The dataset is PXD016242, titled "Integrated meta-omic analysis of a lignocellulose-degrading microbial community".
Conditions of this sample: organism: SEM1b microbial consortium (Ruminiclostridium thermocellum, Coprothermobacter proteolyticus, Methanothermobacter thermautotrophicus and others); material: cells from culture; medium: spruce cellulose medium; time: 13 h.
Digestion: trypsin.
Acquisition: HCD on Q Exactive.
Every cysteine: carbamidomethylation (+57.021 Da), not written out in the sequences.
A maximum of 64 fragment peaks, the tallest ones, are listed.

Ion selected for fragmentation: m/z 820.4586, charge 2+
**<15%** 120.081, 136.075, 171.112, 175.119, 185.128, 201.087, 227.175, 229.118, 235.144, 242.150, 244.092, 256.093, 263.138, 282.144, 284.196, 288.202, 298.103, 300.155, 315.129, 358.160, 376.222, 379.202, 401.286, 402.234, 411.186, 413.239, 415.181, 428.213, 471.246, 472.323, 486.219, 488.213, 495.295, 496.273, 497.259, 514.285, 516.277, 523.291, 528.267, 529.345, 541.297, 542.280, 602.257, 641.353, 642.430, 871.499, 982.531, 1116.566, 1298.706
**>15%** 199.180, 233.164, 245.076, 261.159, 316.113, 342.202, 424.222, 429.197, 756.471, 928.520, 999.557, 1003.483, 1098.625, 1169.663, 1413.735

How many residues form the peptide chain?
It contains 16 residues.

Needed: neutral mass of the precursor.
The value is 1638.903 Da, the product of (m/z − 1.00728) and 2.

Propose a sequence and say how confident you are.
{"LLDQ(+0.98)AVAGDNIGALLR": 0.99}

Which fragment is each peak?
- 171.11: AV internal
- 175.12: y1
- 185.13: AL internal
- 199.18: a2
- 201.09: Q(+0.98)A internal
- 227.18: b2
- 229.12: LD internal
- 242.15: AVA internal
- 244.09: AGD internal
- 245.08: DQ(+0.98) internal
- 288.20: y2
- 300.16: Q(+0.98)AV internal
- 316.11: DQ(+0.98)A internal
- 342.20: b3
- 358.16: LDQ(+0.98) internal
- 401.29: y3
- 415.18: DQ(+0.98)AV internal
- 429.20: LDQ(+0.98)A internal
- 471.25: b4
- 472.32: y4
- 514.29: a5
- 529.35: y5
- 542.28: b5
- 641.35: b6
- 642.43: y6
- 756.47: y7
- 871.50: y8
- 928.52: y9
- 982.53: y10-NH3
- 999.56: y10
- 1098.63: y11
- 1169.66: y12
- 1298.71: y13
- 1413.74: y14

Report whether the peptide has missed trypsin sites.
No site was missed.